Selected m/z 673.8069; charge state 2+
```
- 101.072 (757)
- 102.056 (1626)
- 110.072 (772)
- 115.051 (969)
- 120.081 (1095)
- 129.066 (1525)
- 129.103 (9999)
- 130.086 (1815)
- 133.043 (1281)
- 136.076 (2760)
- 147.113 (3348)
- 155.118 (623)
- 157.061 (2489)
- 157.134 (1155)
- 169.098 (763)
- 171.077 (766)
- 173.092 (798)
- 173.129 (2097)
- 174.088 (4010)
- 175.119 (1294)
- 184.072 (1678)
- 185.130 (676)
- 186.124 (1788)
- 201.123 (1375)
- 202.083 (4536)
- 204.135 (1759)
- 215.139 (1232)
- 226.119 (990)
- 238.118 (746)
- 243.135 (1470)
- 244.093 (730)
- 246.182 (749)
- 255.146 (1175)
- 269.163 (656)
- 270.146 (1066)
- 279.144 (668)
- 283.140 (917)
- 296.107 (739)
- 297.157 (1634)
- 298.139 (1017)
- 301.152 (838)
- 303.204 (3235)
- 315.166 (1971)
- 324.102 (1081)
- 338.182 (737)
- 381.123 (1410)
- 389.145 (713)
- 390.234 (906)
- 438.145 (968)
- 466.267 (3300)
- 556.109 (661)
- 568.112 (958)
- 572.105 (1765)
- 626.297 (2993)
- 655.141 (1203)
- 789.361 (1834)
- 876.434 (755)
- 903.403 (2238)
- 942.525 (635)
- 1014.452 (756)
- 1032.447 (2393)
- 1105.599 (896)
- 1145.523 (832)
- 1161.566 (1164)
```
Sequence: NSLENYC[Carbamidomethyl]YGVK (prob. 99%)
Modifications: carbamidomethylation on C7; Formula: C58H87N15O20S; Share of listed intensity explained: 64%; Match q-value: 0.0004; Neutral mass: 1345.599 Da; Residues the ladder does not order: N1-S2
Peak labels:
```
- 101.072 (757) n/a
- 102.056 (1626) Imm-E
- 110.072 (772) n/a
- 115.051 (969) n/a
- 120.081 (1095) n/a
- 129.066 (1525) n/a
- 129.103 (9999) y1-H2O+
- 130.086 (1815) y1-NH3+
- 133.043 (1281) Imm-C(cam)
- 136.076 (2760) Imm-Y
- 147.113 (3348) y1+
- 155.118 (623) n/a
- 157.061 (2489) n/a
- 157.134 (1155) n/a
- 169.098 (763) n/a
- 171.077 (766) n/a
- 173.092 (798) n/a
- 173.129 (2097) SL-CO internal
- 174.088 (4010) a2+
- 175.119 (1294) n/a
- 184.072 (1678) b2-H2O+
- 185.130 (676) n/a
- 186.124 (1788) n/a
- 201.123 (1375) SL internal
- 202.083 (4536) b2+
- 204.135 (1759) n/a
- 215.139 (1232) LE-CO internal
- 226.119 (990) n/a
- 238.118 (746) n/a
- 243.135 (1470) LE internal
- 244.093 (730) EN internal
- 246.182 (749) y2+
- 255.146 (1175) n/a
- 269.163 (656) n/a
- 270.146 (1066) n/a
- 279.144 (668) n/a
- 283.140 (917) n/a
- 296.107 (739) YC[Carbamidomethyl]-CO internal
- 297.157 (1634) b3-H2O+
- 298.139 (1017) b3-NH3+
- 301.152 (838) n/a
- 303.204 (3235) y3+
- 315.166 (1971) b3+
- 324.102 (1081) YC[Carbamidomethyl] internal
- 338.182 (737) n/a
- 381.123 (1410) C[Carbamidomethyl]YG internal
- 389.145 (713) n/a
- 390.234 (906) n/a
- 438.145 (968) NYC[Carbamidomethyl] internal
- 466.267 (3300) y4+
- 556.109 (661) n/a
- 568.112 (958) n/a
- 572.105 (1765) n/a
- 626.297 (2993) y5+
- 655.141 (1203) n/a
- 789.361 (1834) y6+
- 876.434 (755) n/a
- 903.403 (2238) y7+
- 942.525 (635) n/a
- 1014.452 (756) n/a
- 1032.447 (2393) y8+
- 1105.599 (896) n/a
- 1145.523 (832) y9+
- 1161.566 (1164) n/a
```

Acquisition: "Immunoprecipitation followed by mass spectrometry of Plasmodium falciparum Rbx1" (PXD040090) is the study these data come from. Sample source (organism): Plasmodium falciparum 3D7. Sample conditions: treatment: Myc-Trap immunoprecipitation; extract: anti-Myc immunoprecipitate eluate. Digest: trypsin. How were the spectra acquired? On Q Exactive HF, using HCD.